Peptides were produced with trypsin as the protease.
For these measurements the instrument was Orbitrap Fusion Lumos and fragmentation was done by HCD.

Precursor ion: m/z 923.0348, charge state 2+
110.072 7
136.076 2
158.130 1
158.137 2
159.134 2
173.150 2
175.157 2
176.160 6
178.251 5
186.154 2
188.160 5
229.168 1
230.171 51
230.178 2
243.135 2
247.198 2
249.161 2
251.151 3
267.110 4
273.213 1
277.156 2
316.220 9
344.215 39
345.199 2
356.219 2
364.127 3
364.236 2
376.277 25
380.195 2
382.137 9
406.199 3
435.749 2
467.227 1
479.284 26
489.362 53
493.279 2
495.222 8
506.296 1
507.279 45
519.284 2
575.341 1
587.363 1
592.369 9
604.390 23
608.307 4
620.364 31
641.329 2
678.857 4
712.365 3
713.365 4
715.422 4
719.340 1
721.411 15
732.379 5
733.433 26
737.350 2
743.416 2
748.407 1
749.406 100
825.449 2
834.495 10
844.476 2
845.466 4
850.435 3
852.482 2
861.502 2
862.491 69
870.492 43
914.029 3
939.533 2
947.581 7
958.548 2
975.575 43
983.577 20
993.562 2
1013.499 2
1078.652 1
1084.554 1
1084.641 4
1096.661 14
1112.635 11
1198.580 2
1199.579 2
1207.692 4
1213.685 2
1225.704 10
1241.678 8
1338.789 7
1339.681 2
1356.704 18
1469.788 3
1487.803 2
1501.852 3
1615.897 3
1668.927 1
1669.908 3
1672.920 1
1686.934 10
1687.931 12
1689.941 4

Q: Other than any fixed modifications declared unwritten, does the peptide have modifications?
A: Yes, the following: a TMT 6/10/11-plex tag on the N-terminus and a TMT 6/10/11-plex tag on K11.

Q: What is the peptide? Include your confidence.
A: [TMT6plex]-NYLELLHEDLK[TMT6plex] (0.99)

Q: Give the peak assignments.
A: 376.277 = y1 | 489.362 = y2 | 604.390 = y3 | 733.433 = y4 | 870.492 = y5 | 435.749 = y5++ | 983.577 = y6 | 1096.661 = y7 | 1225.704 = y8 | 1338.789 = y9 | 1501.852 = y10 | 344.215 = b1 | 507.279 = b2 | 620.364 = b3 | 749.406 = b4 | 862.491 = b5 | 975.575 = b6 | 1112.635 = b7 | 1241.678 = b8 | 1356.704 = b9 | 678.857 = b9++ | 1469.788 = b10 | 587.363 = y3-NH3 | 715.422 = y4-H2O | 852.482 = y5-H2O | 1078.652 = y7-H2O | 1207.692 = y8-H2O | 732.379 = b4-NH3 | 844.476 = b5-H2O | 845.466 = b5-NH3 | 958.548 = b6-NH3 | 1339.681 = b9-NH3 | 316.220 = a1 | 479.284 = a2 | 592.369 = a3 | 721.411 = a4 | 834.495 = a5 | 947.581 = a6 | 1084.641 = a7 | 1213.685 = a8 | 914.029 = precursor-H2O++ | 243.135 = int. LE | 249.161 = int. YL-CO | 251.151 = int. LH | 267.110 = int. HE | 277.156 = int. YL | 356.219 = int. LEL | 364.127 = int. HED-H2O | 364.236 = int. LLH | 380.195 = int. LHE | 382.137 = int. HED | 406.199 = int. YLE | 493.279 = int. ELLH | 495.222 = int. LHED | 519.284 = int. YLEL | 110.072 = H immonium | 136.076 = Y immonium | 230.171 = intact tag

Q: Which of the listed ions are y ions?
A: y1, y2, y3, y4, y5, y6, y7, y8, y9 and y10.